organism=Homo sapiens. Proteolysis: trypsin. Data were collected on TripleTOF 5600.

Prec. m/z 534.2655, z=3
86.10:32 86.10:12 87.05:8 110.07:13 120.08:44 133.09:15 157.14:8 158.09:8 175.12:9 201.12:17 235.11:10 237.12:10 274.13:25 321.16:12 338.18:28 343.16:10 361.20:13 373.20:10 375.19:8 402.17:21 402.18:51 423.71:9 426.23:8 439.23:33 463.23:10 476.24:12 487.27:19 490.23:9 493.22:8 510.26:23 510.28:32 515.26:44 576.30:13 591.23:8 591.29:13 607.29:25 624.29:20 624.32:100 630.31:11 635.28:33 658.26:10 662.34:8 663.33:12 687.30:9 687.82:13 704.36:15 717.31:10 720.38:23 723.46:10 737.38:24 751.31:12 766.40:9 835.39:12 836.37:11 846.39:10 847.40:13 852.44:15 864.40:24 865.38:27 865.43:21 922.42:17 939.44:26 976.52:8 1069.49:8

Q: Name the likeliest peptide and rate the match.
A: LC[+57.0215]QIFSDLNATYR
Match confidence: 0.99
Competing matches: none in contention

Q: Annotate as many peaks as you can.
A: y1 (175.12) | y2 (338.18) | y3 (439.23) | y4 (510.26) | y5 (624.32) | y6 (737.38) | y7 (852.44) | y8 (939.44) | b3 (402.18) | b4 (515.26) | b5 (662.34) | b7 (864.40) | y1-NH3 (158.09) | y2-NH3 (321.16) | y5-NH3 (607.29) | y6-NH3 (720.38) | y7-NH3 (835.39) | y8-NH3 (922.42) | y9-NH3 (1069.49) | y10-H2O 2+ (591.29) | b7-H2O (846.39) | a4 (487.27) | int(FS) (235.11) | L/I immonium (86.10) | F immonium (120.08)

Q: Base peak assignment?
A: m/z 624.32 is due to y5, that is, the last 5 residues (NATYR), charge 1+.

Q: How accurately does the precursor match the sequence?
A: The calculated m/z is 534.2645, so the error is +2.0 ppm.

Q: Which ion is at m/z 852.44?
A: The peak at m/z 852.44 is the ion y7, which here means the last 7 residues (DLNATYR), charge 1+.

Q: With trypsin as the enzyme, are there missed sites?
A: None present.